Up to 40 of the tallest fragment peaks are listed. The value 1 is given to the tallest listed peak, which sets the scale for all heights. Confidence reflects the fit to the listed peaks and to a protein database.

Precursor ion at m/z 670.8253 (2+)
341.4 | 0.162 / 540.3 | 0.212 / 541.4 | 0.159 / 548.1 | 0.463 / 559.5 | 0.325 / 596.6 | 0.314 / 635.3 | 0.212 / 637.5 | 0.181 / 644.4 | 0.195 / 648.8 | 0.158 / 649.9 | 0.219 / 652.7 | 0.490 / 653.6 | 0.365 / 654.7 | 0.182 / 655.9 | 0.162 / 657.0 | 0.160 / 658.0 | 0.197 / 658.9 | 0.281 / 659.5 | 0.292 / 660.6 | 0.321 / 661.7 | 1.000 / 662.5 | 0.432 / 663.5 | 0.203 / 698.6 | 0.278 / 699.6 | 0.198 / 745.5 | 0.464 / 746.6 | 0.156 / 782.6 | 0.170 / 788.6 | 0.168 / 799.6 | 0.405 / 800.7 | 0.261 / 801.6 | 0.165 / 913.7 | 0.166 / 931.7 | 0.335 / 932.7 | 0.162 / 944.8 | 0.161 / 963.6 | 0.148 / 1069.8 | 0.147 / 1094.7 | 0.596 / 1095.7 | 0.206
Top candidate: FVYWWGTEPR [0.99]
Mods: none
Precursor error: +0.8 ppm
Backbone bonds with an ion: 4 of 9
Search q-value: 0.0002
Observed mass: 1339.636 Da
Order taken from the database: F1-V2, G6-R10
Identified fragments: prec-H2O++ = 661.7 | y8 = 1094.7 | y6 = 745.5 | y8++ = 548.1 | y7 = 931.7 | y5 = 559.5 | b4 = 596.6 | y8 isotope = 1095.7 | b5 = 782.6 | y7-H2O = 913.7 | y7 isotope = 932.7 | y6 isotope = 746.6

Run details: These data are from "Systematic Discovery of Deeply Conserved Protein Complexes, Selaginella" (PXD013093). Sample: Selaginella moellendorffii. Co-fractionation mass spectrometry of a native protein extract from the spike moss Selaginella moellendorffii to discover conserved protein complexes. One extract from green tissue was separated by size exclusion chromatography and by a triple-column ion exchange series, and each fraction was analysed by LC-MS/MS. Sample details: run type: fraction series; material: green tissue; extract: native protein extract, size exclusion chromatography; fraction: SEC fraction 12. Protease: trypsin. The measurements were made on Orbitrap Fusion Lumos. The fragment scans are low resolution (about ±0.5 m/z).